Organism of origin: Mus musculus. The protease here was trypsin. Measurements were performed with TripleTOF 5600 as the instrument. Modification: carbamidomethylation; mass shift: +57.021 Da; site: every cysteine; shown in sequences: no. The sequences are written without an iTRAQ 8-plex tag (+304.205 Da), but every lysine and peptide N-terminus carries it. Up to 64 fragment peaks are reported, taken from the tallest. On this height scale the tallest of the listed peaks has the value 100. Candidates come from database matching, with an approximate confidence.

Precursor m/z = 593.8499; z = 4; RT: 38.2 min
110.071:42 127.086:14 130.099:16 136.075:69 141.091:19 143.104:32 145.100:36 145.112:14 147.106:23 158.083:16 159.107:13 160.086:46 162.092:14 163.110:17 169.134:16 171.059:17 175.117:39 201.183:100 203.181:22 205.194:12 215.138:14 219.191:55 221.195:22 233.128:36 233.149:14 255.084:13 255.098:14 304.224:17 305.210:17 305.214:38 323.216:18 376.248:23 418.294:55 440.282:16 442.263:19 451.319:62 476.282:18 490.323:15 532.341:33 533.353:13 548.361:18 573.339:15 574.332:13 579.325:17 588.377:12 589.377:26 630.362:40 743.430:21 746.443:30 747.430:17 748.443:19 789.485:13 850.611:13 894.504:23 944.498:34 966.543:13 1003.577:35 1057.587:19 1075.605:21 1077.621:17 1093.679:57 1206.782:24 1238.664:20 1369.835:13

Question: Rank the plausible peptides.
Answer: {"LKENLYPYLGPSTLR": 0.99}

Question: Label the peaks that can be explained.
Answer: 175.117 (y1), 476.282 (y4), 573.339 (y5), 630.362 (y6), 743.430 (y7), 1003.577 (y9), 418.294 (b1), 850.611 (b2), 490.323 (b3^2), 1093.679 (b4), 1206.782 (b5), 1369.835 (b6), 136.075 (imm Y), 305.214 (tag ion)

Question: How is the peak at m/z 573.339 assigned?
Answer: m/z 573.339 corresponds to y5, i.e. the last 5 residues (PSTLR), charge 1+.

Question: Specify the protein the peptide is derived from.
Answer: Vacuolar protein sorting-associated protein 45 (Vps45, P97390), residues 482 to 496.

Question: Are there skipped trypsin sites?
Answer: 1, namely after K2.

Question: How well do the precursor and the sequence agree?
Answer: From the calculated m/z, 593.8504, an error of -0.8 ppm follows.